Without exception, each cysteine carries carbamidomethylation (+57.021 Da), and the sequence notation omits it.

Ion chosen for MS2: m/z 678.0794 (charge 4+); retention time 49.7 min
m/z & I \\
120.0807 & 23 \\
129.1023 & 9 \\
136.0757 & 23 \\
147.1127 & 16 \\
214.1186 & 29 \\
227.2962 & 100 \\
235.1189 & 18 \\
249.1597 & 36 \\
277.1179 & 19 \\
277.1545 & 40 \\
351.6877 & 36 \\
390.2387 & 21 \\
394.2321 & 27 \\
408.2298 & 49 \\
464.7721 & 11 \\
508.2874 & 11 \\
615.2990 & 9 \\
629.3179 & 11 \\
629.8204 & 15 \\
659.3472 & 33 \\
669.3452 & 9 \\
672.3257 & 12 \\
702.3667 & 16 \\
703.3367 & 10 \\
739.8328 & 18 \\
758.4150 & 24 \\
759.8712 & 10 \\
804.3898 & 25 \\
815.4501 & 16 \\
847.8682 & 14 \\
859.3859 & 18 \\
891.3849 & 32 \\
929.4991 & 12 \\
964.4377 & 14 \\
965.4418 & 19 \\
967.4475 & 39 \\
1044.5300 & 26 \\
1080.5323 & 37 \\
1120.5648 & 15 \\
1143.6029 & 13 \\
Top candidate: HLHSLNLLSSEGGSDEHDINFLM(ox)K
Chance of being right: 0.90
Alternative assignments: nothing close
Calculated mass: 2708.2864 Da | Precursor error: +0.8 ppm | Matched intensity: 32% | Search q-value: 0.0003 | Source protein: Angiotensin-converting enzyme (ACE, P12821) | Protein positions: 1031-1054 | Taxon: Homo sapiens
Peak identities: [(120.08, "F immonium"), (129.10, "y1-H2O"), (147.11, "y1"), (277.12, "y2-NH3"), (351.69, "b6++"), (408.23, "b7++"), (464.77, "b8++"), (508.29, "b9++"), (702.37, "b6"), (739.83, "y13++"), (815.45, "b7"), (847.87, "y15++"), (859.39, "y16-CH4SO++"), (891.38, "y16++")]

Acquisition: Sample species: Homo sapiens. Digestion was done with trypsin. Instrument and fragmentation method: Orbitrap Exploris 480, HCD.